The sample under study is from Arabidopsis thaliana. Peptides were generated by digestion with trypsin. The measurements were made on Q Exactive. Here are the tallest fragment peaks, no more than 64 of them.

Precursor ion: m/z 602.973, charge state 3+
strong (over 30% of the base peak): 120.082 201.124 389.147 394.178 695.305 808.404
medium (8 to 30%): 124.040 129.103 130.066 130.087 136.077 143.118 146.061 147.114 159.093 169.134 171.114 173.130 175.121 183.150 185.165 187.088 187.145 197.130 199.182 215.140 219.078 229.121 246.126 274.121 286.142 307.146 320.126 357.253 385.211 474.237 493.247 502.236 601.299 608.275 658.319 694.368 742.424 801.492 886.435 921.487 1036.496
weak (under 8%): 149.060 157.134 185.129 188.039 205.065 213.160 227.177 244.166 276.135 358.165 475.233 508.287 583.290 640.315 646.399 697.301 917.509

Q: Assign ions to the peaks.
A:
ion	m/z
y1	147.114
y2	307.146
y3	394.178
y4	493.247
y5	608.275
y6	695.305
y7	808.404
y8	921.487
y9	1036.496
b2	274.121
b3	389.147
b4	502.236
b5	601.299
b6	658.319
b8	886.435
y1-H2O	129.103
y1-NH3	130.087
y4-H2O	475.233
b5-H2O	583.290
b6-H2O	640.315
a2	246.126
a4	474.237
internal GI-CO	143.118
internal GI	171.114
internal IS-CO	173.130
internal IV-CO	185.165
internal LI-CO	199.182
internal IS	201.124
internal IV	213.160
internal LI	227.177
internal DI	229.121
internal GID	286.142
internal DIVG	385.211
immonium W	159.093

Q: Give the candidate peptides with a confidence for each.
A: SWDIVGIDLISDVSC[Carbamidomethyl]K (85%) or SWDIVGLDLISDVSC[Carbamidomethyl]K (10%)
Mass alone cannot separate the I and L versions.

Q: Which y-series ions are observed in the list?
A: y1, y2, y3, y4, y5, y6, y7, y8 and y9.

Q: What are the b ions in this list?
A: b2, b3, b4, b5, b6 and b8.

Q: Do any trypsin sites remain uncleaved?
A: None.